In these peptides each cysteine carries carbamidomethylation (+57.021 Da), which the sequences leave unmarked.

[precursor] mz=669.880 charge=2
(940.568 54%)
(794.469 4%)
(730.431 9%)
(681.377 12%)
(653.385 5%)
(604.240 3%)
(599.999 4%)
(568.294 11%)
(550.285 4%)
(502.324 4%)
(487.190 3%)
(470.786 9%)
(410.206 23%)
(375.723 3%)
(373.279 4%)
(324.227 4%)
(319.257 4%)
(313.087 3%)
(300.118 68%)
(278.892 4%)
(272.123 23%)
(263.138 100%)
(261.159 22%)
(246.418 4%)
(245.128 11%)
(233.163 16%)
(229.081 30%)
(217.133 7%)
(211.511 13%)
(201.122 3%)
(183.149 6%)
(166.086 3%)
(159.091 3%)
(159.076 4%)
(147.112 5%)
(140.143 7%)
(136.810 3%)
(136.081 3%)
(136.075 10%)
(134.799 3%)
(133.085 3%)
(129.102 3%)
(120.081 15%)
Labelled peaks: {"y1": 147.112, "y3": 373.279, "y4": 502.324, "y6": 730.431, "y8": 940.568, "y8^2": 470.786, "b2": 229.081, "b3": 300.118, "y1-H2O": 129.102, "a3": 272.123, "internal-PLL": 324.227, "internal-PLLDE": 568.294, "internal-PLLDEL": 681.377}
Assignment: (+42.01)-ADAVPLLDELIK
Reliability: 0.99
Next best: nothing close
PTMs: acetylation on the N-terminus
Formula: C61H103N13O20
Explained intensity: 44%
Bonds covered: 7 of 11

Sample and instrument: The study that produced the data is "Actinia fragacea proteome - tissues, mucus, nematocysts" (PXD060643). Material from Actinia fragacea was analysed. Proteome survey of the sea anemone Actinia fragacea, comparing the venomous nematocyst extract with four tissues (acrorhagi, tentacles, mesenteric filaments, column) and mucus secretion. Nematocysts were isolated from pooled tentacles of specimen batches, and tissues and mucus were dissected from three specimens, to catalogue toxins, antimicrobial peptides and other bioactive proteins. The sample: material: nematocysts; extract: SDT buffer protein extract, trypsin digest. Peptides were produced with trypsin as the protease. MS instrument: Q Exactive HF.